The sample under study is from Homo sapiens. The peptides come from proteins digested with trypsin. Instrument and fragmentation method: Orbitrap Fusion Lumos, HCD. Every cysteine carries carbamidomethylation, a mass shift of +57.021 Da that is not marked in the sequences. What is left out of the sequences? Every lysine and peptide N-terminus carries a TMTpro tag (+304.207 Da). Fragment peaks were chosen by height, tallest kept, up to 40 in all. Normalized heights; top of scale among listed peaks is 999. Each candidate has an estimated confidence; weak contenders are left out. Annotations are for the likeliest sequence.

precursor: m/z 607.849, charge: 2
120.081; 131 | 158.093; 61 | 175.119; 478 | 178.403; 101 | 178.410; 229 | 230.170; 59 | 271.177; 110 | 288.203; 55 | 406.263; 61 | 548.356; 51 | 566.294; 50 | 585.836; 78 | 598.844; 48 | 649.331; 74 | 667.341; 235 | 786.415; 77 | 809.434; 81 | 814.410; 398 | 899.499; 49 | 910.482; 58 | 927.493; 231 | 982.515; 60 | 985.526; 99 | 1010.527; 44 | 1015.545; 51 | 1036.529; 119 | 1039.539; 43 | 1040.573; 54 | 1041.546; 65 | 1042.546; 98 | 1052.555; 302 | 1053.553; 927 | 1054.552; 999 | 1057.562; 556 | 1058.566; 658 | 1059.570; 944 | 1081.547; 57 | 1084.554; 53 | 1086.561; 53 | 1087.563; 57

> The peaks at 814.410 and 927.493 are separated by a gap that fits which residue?
Between the peaks lies a gap of 113.083, matching leucine or isoleucine (L/I), for which the residue mass is 113.084.

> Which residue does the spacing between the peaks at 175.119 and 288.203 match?
The residue mass of leucine or isoleucine (L/I) is 113.084, which matches the gap of 113.084.

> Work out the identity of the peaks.
175.12: y1
288.20: y2
548.36: y4
809.43: y6
406.26: b1
566.29: b2
667.34: b3
814.41: b4
927.49: b5
1040.57: b6
158.09: y1-NH3
271.18: y2-NH3
649.33: b3-H2O
786.42: a4
899.50: a5
598.84: parent-H2O^2
120.08: immonium F

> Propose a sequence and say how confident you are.
  TCTFILR, almost certain

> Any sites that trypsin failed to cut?
Missed cleavages: none.

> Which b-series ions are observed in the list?
b1, b2, b3, b4, b5 and b6.